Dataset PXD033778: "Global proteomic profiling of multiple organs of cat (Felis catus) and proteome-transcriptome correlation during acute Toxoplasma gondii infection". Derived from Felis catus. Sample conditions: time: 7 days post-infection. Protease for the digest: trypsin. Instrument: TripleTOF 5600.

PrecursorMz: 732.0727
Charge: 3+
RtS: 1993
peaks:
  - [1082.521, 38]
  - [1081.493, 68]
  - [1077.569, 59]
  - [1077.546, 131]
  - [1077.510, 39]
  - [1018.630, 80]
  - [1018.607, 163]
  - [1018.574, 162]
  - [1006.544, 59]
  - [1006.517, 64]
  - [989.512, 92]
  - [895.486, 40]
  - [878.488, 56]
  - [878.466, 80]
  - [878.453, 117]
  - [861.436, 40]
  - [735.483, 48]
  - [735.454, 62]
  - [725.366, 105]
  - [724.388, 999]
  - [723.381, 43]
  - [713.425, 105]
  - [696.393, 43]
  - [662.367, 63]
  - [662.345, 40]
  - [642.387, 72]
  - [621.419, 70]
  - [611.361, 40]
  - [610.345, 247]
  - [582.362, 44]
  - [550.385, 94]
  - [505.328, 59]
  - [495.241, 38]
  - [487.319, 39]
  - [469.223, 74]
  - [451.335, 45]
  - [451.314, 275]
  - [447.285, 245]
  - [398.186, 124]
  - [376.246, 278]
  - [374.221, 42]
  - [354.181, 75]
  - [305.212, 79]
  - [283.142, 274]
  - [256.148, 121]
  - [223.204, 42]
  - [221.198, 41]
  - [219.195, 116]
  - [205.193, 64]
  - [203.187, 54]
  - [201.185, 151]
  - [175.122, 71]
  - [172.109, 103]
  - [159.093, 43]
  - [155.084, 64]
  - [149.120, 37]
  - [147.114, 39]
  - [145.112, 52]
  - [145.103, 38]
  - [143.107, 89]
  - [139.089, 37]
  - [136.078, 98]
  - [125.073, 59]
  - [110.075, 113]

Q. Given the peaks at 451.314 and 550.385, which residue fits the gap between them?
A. Measured gap 99.071 versus residue mass 99.068: a match to valine (V).

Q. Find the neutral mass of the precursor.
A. That works out to 2193.196 Da: (m/z − 1.00728) × 3.

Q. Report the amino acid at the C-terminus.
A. The residue is lysine (K).

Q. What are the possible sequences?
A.
1) [iTRAQ8plex]-AAYNPGQAVPWNAVK[iTRAQ8plex] (0.99)

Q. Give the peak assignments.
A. b4 724.388, b1 376.246, y1 451.314, b3 610.345, b2 447.285, y6 1018.607, imm(Y) 136.078, y2 550.385, b7-NH3 989.512, b6 878.466, tag ion 305.212, y3 621.419, b7 1006.517, y4 735.454, b8 1077.569, a3 582.362, imm(W) 159.093, a4 696.393, b6-NH3 861.436

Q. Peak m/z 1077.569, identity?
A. Assignment for m/z 1077.569: b8, i.e. the first 8 residues (AAYNPGQA), charge 1+.

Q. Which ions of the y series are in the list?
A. y1, y2, y3, y4 and y6.